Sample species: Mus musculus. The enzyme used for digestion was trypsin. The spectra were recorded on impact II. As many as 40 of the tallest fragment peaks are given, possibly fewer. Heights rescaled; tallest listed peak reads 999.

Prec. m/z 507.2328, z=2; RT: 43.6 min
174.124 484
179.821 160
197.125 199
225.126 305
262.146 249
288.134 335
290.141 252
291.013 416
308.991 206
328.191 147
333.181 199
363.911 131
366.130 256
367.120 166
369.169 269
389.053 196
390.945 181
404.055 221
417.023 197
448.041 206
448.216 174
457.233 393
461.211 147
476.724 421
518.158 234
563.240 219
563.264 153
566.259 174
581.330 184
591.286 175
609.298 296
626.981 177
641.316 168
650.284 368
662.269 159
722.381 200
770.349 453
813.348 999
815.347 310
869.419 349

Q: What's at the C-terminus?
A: The residue is lysine (K).

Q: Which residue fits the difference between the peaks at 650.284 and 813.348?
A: The residue matching the gap of 163.064 is tyrosine (Y), residue mass 163.063.

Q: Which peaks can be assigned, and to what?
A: y3 448.216, y4 563.240, y5 650.284, y6 813.348

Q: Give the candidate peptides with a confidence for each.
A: SLYSDWDK
Posterior probability: 99%

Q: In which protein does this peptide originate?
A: Selenium-binding protein 2 (Selenbp2, Q63836), residues 404 to 411.